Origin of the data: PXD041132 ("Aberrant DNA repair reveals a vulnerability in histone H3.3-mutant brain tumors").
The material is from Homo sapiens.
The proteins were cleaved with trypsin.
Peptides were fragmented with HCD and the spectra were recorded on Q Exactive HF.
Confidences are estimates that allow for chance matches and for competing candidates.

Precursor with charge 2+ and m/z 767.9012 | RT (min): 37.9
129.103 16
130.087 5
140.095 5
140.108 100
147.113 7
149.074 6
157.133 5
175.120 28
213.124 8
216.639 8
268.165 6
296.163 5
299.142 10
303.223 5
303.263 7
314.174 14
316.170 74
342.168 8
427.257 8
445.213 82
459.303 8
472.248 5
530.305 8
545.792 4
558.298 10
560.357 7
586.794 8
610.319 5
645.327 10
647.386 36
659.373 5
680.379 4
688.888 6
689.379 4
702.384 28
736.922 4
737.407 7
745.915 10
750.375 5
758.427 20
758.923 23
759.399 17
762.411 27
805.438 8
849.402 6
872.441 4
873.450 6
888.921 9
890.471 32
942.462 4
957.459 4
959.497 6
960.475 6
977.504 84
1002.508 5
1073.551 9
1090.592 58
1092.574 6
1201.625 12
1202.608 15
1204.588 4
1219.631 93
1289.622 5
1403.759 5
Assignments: 147.113 y1+ +K; 459.303 y4+ +GRV; 560.357 y5+ +T; 647.386 y6+ +S; 762.411 y7+ +D; 890.471 y8+ +Q; 977.504 y9+ +S; 1090.592 y10+ +L; 545.792 y10++; 1219.631 y11+ +E; 610.319 y11++; 1403.759 y12+ +K[+56.0262]; 702.384 y12++; 316.170 b2+ +MK[+56.0262]; 445.213 b3+ +E; 558.298 b4+ +L; 645.327 b5+ +S; 1289.622 b11+; 129.103 y1-H2O+; 130.087 y1-NH3+; 873.450 y8-NH3+; 959.497 y9-H2O+; 960.475 y9-NH3+; 1073.551 y10-NH3+; 1201.625 y11-H2O+; 1202.608 y11-NH3+; 299.142 b2-NH3+; 530.305 a4+; 296.163 internal K[+56.0262]E-H2O; 314.174 internal K[+56.0262]E; 427.257 internal K[+56.0262]EL
Ranked matches:
#1 MK[+56.0262]ELSQDSTGRVK [90%]
Elemental formula: C63H111N19O23S; Error: +3.7 ppm; Explained intensity: 66%; Bonds covered: 11 of 12; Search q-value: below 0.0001; Organism: Homo sapiens